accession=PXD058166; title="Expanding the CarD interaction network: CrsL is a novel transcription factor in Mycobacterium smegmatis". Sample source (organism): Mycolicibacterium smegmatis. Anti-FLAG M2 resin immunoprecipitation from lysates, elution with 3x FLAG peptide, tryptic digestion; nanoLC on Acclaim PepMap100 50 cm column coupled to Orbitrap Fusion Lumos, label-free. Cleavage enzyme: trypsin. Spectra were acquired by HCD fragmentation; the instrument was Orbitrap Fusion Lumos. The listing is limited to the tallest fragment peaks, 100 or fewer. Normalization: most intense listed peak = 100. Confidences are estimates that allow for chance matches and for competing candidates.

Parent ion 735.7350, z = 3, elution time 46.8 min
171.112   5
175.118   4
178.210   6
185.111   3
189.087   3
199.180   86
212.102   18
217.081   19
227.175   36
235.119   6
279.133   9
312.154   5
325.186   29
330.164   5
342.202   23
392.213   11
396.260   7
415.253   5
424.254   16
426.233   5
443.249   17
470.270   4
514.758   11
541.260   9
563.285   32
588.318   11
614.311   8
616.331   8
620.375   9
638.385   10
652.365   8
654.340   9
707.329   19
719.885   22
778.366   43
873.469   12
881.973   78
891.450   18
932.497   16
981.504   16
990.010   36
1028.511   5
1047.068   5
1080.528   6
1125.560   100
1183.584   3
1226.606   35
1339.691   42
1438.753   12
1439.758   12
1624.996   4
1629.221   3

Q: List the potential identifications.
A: LLDTPNLVLTPHIASAGESTR
P(correct): 0.99

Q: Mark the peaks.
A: 175.118 = y1, 189.087 = ST internal, 199.180 = a2, 212.102 = PN internal, 217.081 = DT internal, 227.175 = b2, 235.119 = PH internal, 312.154 = LDT-H2O internal, 325.186 = PNL internal, 330.164 = LDT internal, 342.202 = b3, 415.253 = a4, 424.254 = PNLV internal, 426.233 = TPNL internal, 443.249 = b4, 514.758 = y10++, 563.285 = y11++, 638.385 = PNLVLT internal, 654.340 = b6, 707.329 = y7, 719.885 = y14++, 778.366 = y8, 881.973 = y17++, 891.450 = y9, 932.497 = y18++, 981.504 = y19-NH3++, 990.010 = y19++, 1028.511 = y10, 1125.560 = y11, 1226.606 = y12, 1339.691 = y13, 1438.753 = y14, 1439.758 = y14 isotope

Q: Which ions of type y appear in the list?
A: y1, y7, y8, y9, y10, y11, y12, y13, y14, y17, y18 and y19.